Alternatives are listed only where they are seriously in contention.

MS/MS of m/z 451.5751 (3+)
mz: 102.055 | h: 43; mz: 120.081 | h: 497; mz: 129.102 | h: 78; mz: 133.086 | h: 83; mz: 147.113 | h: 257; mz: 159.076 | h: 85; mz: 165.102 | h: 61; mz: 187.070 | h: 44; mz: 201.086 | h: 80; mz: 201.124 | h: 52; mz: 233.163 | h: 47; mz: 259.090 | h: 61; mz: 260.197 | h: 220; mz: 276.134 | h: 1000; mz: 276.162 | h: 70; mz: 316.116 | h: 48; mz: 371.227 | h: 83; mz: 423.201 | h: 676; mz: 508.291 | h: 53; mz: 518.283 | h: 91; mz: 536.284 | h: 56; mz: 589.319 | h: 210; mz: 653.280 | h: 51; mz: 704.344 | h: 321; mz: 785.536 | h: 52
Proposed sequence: FQFLIDAEELK 0.99
Calculated monoisotopic mass: 1351.7024 Da
Mass error: +0.8 ppm
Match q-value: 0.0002
Protein: Protein SCP160 (SCP160, P06105)
Observed mass: 1351.703 Da
Order taken from the database: F1-Q2
What each peak is: imm E 102.055 | imm F 120.081 | y1-18 129.102 | y1 147.113 | int. DA-28 159.076 | int. DA 187.070 | int. AE 201.086 | int. EE 259.090 | y2 260.197 | b2 276.134 | int. DAE 316.116 | y3-18 371.227 | b3 423.201 | a4 508.291 | y4 518.283 | b4 536.284 | y5 589.319 | y6 704.344

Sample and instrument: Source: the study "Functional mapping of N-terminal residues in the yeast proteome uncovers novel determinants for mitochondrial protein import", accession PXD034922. The sample was taken from Saccharomyces cerevisiae. The peptides result from digestion with trypsin. Spectra were recorded on Q Exactive using HCD fragmentation.